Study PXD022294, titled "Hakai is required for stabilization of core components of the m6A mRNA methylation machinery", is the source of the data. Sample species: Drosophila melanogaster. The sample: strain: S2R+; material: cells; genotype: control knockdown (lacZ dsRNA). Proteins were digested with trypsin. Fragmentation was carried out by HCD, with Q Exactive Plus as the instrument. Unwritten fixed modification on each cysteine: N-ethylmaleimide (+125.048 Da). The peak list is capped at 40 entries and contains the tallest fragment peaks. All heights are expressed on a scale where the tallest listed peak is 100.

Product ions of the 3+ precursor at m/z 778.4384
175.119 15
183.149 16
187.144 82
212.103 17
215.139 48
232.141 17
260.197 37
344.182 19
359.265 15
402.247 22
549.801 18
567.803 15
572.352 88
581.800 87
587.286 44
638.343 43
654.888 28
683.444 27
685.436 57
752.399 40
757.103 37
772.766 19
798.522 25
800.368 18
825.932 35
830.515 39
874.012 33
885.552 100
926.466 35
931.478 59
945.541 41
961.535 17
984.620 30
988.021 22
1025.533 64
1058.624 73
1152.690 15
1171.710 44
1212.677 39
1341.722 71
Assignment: [Acetyl]-KGMLDPLEVHLLDFPNIVIK (low)
Observed mass: 2332.293 Da
Annotated peaks: 260.197 y2; 359.265 y3; 683.444 y6; 830.515 y7; 945.541 y8; 1058.624 y9; 1171.710 y10; 654.888 y11++; 874.012 y15++; 587.286 b5; 926.466 b8; 1025.533 b9; 581.800 b10++; 638.343 b11++; 752.399 b13++; 825.932 b14++; 931.478 b16++; 988.021 b17++; 772.766 parent-NH3+++; 212.103 int PN